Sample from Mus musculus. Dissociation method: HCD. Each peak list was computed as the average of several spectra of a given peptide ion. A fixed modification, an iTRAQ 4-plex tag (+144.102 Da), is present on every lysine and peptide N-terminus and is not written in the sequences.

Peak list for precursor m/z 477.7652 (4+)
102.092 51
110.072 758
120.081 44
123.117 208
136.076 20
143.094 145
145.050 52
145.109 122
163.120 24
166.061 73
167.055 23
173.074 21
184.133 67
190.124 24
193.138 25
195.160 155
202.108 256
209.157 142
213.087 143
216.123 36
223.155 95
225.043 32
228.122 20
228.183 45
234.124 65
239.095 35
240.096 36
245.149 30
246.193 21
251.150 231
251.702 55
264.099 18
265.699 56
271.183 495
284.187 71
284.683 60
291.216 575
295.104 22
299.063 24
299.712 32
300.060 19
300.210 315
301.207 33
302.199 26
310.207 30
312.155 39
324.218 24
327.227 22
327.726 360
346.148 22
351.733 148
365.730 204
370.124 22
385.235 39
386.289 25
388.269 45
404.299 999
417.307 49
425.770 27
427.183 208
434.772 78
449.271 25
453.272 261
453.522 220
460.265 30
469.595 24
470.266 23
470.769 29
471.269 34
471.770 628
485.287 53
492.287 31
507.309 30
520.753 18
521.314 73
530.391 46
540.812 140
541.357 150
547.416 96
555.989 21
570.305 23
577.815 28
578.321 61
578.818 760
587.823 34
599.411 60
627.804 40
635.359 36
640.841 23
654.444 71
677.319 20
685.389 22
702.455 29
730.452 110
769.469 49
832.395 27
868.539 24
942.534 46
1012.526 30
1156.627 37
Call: KIS(ph)MPDVDLHIK (99%)
Modifications: phosphorylation on S3 | Calculated monoisotopic mass: 1907.0317 Da
Interpreted peaks:
404.299,y2
578.818,b8-H3PO4(2+)
110.072,immonium H
471.770,b6-H3PO4(2+)
291.216,y1
271.183,y3(2+)
327.726,y4(2+)
300.210,b3-H3PO4(2+)
453.272,parent-H3PO4(4+)
251.150,internal LH
453.522,parent-H3PO4(4+) M+1
427.183,internal PDVD
365.730,b4-H3PO4(2+)
541.357,y3
213.087,internal PD
209.157,b1(2+)
540.812,y8(2+)
145.109,cleaved tag
730.452,b4-H3PO4
223.155,internal LH-CO
434.772,y6(2+)
654.444,y4
599.411,b3-H3PO4
265.699,b2(2+)
769.469,y5
417.307,b1
942.534,b6-H3PO4
530.391,b2
627.804,b8(2+)
385.235,y5(2+)
312.155,internal PDV
1156.627,b8-H3PO4
635.359,b9-H3PO4(2+)
492.287,y7(2+)
425.770,y6-H2O(2+)
386.289,y2-H2O
868.539,y6
640.841,y10-H3PO4(2+)
677.319,internal PDVDLH
520.753,b6(2+)